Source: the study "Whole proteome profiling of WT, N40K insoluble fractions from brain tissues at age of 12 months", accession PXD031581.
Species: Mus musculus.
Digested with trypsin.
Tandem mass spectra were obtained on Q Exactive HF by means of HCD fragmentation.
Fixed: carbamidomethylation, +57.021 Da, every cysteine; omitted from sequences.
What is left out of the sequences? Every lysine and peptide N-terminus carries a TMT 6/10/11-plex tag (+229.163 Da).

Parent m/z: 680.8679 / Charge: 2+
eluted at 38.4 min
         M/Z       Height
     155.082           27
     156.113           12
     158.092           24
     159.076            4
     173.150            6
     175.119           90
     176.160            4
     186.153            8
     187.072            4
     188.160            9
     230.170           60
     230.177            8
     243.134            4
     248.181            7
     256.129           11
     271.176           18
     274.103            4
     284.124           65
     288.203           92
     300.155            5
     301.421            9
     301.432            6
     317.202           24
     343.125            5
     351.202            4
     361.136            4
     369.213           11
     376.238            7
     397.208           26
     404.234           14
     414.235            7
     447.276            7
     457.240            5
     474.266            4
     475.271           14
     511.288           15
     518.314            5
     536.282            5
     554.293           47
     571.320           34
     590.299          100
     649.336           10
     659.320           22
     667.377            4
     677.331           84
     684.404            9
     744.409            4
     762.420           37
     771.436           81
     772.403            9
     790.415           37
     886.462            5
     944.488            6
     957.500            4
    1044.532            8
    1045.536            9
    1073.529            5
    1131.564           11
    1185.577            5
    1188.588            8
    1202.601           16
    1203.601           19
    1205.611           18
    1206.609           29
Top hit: SSADSLPGELR 0.99
Elemental formula: C54[13C]4H98N15[15N]O21
Bonds covered: 10 of 10
From protein: Nuclear receptor coactivator 5 (Ncoa5, B7ZC24)
Location: 377-387
Measured neutral mass: 1359.721 Da
Explained peaks: [(175.119, "y1+"), (288.203, "y2+"), (474.266, "y4+"), (571.320, "y5+"), (684.404, "y6+"), (771.436, "y7+"), (886.462, "y8+"), (957.500, "y9+"), (1044.532, "y10+"), (317.202, "b1+"), (404.234, "b2+"), (475.271, "b3+"), (590.299, "b4+"), (677.331, "b5+"), (790.415, "b6+"), (944.488, "b8+"), (1073.529, "b9+"), (158.092, "y1-NH3+"), (271.176, "y2-NH3+"), (457.240, "y4-NH3+"), (554.293, "y5-NH3+"), (667.377, "y6-NH3+"), (659.320, "b5-H2O+"), (772.403, "b6-H2O+"), (376.238, "a2+"), (447.276, "a3+"), (649.336, "a5+"), (762.420, "a6+"), (1045.536, "a9+"), (155.082, "int(PG)"), (159.076, "int(SA)"), (187.072, "int(AD)"), (243.134, "int(EL)"), (274.103, "int(SAD)"), (284.124, "int(PGE)"), (300.155, "int(GEL)"), (361.136, "int(SADS)"), (397.208, "int(LPGE)"), (230.170, "cleaved tag")]